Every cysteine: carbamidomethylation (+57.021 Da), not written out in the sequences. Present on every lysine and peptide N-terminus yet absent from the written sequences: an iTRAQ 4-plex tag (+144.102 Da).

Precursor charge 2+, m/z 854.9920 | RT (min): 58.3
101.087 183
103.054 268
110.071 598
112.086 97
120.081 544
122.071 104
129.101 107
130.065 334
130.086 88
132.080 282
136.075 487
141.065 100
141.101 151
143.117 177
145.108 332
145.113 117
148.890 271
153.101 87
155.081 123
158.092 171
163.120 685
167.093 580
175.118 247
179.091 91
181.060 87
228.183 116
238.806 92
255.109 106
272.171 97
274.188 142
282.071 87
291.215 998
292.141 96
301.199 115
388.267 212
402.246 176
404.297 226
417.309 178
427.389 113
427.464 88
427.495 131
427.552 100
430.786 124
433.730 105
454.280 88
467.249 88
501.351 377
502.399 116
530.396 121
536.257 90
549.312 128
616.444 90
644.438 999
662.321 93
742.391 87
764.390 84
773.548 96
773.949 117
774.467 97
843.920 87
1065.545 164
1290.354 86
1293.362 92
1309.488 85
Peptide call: KLNPFGNTFLNR
Confidence: 99%
PTMs: only the fixed ones | Molecular formula: C73[13C]6H125N21[15N]2O19 | Calculated monoisotopic mass: 1707.9664 Da | Precursor error: +1.8 ppm | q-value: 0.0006 | Protein's organism: Homo sapiens | Observed mass: 1707.969 Da
Peak assignments:
175.118	y1 +R
402.246	y3 +LN
549.312	y4 +F
764.390	y6 +NT
1065.545	y9 +PFG
417.309	b1 +K
530.396	b2 +L
644.438	b3 +N
158.092	y1-17
502.399	a2
616.444	a3
112.086	R-17 immonium
120.081	F immonium
145.108	cleaved tag

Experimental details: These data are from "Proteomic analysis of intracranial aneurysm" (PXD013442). Material from Homo sapiens was analysed. Pooled tissue disrupted in liquid nitrogen, lysed in 0.5% SDS/100 mM TEAB, BCA assay; serum pooled and depleted with MARS-14 column; iTRAQ labelling; LC-MS/MS on LTQ Orbitrap. Recorded for this sample: material: brain vessel tissue; groups in itraq mix: control and three intracranial aneurysm subgroups (pooled). The peptides come from proteins digested with trypsin. Fragmentation by HCD; spectra measured on LTQ Orbitrap.